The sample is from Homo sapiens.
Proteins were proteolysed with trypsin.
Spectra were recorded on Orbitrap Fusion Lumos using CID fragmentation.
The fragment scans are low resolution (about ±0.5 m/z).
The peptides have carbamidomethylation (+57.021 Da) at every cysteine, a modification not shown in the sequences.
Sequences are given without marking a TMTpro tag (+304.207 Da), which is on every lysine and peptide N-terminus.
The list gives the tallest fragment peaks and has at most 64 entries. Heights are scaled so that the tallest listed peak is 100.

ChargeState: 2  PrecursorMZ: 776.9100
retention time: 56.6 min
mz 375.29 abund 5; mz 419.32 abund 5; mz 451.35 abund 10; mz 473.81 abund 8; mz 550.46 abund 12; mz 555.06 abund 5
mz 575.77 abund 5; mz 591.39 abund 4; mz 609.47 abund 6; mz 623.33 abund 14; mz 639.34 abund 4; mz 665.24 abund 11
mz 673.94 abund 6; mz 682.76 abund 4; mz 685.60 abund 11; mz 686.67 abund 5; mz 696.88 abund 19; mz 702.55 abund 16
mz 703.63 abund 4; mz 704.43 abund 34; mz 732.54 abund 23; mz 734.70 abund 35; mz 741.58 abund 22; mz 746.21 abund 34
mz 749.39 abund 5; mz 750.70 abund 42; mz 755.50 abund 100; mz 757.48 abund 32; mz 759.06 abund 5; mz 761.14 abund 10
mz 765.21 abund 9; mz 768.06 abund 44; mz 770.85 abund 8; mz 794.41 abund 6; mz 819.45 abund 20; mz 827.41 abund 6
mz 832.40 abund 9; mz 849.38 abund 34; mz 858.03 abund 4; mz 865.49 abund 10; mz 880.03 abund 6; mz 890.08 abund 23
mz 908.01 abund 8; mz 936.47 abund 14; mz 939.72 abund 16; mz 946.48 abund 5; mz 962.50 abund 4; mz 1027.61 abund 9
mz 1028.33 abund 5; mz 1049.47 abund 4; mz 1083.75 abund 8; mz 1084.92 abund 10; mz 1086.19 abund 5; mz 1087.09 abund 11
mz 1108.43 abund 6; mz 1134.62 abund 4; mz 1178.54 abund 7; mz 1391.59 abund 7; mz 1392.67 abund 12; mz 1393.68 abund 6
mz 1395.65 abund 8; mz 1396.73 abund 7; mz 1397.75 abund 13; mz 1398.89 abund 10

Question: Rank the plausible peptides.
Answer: NTVDDISESLR
Assignment confidence: 99%

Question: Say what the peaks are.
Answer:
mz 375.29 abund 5 y3; mz 419.32 abund 5 b1; mz 451.35 abund 10 ?; mz 473.81 abund 8 ?; mz 550.46 abund 12 ?; mz 555.06 abund 5 ?
mz 575.77 abund 5 ?; mz 591.39 abund 4 ?; mz 609.47 abund 6 ?; mz 623.33 abund 14 ?; mz 639.34 abund 4 ?; mz 665.24 abund 11 ?
mz 673.94 abund 6 ?; mz 682.76 abund 4 ?; mz 685.60 abund 11 ?; mz 686.67 abund 5 ?; mz 696.88 abund 19 ?; mz 702.55 abund 16 ?
mz 703.63 abund 4 ?; mz 704.43 abund 34 y6; mz 732.54 abund 23 ?; mz 734.70 abund 35 b4; mz 741.58 abund 22 ?; mz 746.21 abund 34 ?
mz 749.39 abund 5 ?; mz 750.70 abund 42 ?; mz 755.50 abund 100 ?; mz 757.48 abund 32 ?; mz 759.06 abund 5 ?; mz 761.14 abund 10 ?
mz 765.21 abund 9 ?; mz 768.06 abund 44 precursor-H2O++; mz 770.85 abund 8 ?; mz 794.41 abund 6 ?; mz 819.45 abund 20 y7; mz 827.41 abund 6 ?
mz 832.40 abund 9 b5-NH3; mz 849.38 abund 34 b5; mz 858.03 abund 4 ?; mz 865.49 abund 10 ?; mz 880.03 abund 6 ?; mz 890.08 abund 23 ?
mz 908.01 abund 8 ?; mz 936.47 abund 14 ?; mz 939.72 abund 16 ?; mz 946.48 abund 5 ?; mz 962.50 abund 4 b6; mz 1027.61 abund 9 ?
mz 1028.33 abund 5 ?; mz 1049.47 abund 4 b7; mz 1083.75 abund 8 ?; mz 1084.92 abund 10 ?; mz 1086.19 abund 5 ?; mz 1087.09 abund 11 ?
mz 1108.43 abund 6 ?; mz 1134.62 abund 4 y10; mz 1178.54 abund 7 b8; mz 1391.59 abund 7 ?; mz 1392.67 abund 12 ?; mz 1393.68 abund 6 ?
mz 1395.65 abund 8 ?; mz 1396.73 abund 7 ?; mz 1397.75 abund 13 ?; mz 1398.89 abund 10 ?